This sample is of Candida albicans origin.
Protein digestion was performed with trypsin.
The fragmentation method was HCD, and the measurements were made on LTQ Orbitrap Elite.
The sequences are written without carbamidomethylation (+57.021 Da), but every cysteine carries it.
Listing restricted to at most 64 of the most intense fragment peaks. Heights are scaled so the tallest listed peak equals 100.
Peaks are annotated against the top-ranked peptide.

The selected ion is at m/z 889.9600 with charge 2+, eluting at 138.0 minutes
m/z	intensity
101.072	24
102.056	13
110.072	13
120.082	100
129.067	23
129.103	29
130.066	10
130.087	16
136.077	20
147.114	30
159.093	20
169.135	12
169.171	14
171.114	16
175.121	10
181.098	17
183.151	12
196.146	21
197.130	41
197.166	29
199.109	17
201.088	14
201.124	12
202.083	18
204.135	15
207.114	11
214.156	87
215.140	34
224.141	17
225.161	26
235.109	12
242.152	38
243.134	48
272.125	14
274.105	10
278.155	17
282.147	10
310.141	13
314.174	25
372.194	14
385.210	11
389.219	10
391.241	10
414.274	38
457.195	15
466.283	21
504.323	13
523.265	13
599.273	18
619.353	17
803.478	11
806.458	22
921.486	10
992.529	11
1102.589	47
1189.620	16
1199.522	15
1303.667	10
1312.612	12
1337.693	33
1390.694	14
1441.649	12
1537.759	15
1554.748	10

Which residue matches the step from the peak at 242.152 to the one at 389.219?
The distance between the peaks is 147.067, which fits the residue mass of phenylalanine (F), 147.068.

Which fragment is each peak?
m/z 147.114: y1 +K
m/z 278.155: y2 +M
m/z 391.241: y3 +L
m/z 504.323: y4 +L
m/z 619.353: y5 +D
m/z 803.478: y7 +AI
m/z 1102.589: y10 +PSD
m/z 1189.620: y11 +S
m/z 1303.667: y12 +N
m/z 1390.694: y13 +S
m/z 1537.759: y14 +F
m/z 242.152: b2 +QI
m/z 389.219: b3 +F
m/z 129.103: y1-H2O
m/z 130.087: y1-NH3
m/z 224.141: b2-H2O
m/z 372.194: b3-NH3
m/z 101.072: a1
m/z 214.156: a2
m/z 272.125: internal SPS
m/z 274.105: internal SDA
m/z 599.273: internal PSDAID
m/z 120.082: imm F

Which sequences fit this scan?
QIFSNSPSDAIDLLMK (almost certain, 99%)

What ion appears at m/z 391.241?
What appears at m/z 391.241 is y3, namely the last 3 residues (LMK), charge 1+.

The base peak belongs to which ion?
m/z 120.082 is imm F: the immonium ion of phenylalanine.